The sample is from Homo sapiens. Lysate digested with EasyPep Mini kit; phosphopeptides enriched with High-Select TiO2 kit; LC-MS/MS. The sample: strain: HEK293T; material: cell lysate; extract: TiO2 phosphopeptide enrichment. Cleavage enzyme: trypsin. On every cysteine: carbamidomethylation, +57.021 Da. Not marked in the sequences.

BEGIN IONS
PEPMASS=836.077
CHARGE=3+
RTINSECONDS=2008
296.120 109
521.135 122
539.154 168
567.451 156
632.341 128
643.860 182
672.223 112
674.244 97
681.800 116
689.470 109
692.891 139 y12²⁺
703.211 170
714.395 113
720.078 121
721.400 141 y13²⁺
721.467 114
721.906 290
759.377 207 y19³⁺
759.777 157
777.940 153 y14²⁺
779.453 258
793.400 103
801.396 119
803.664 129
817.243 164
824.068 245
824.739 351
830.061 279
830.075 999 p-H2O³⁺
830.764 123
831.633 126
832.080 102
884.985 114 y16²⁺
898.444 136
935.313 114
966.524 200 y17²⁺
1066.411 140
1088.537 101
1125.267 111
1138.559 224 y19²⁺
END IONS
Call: ETTY(+79.97)YDVLGVKPNATQEELKK
Estimated confidence: fair, 70%
Other possibilities: ETT(+79.97)YYDVLGVKPNATQEELKK (speculative, 10%); ETTYY(+79.97)DVLGVKPNATQEELKK (speculative, 10%)
The doubt is over which residue is modified.
Taxon: Homo sapiens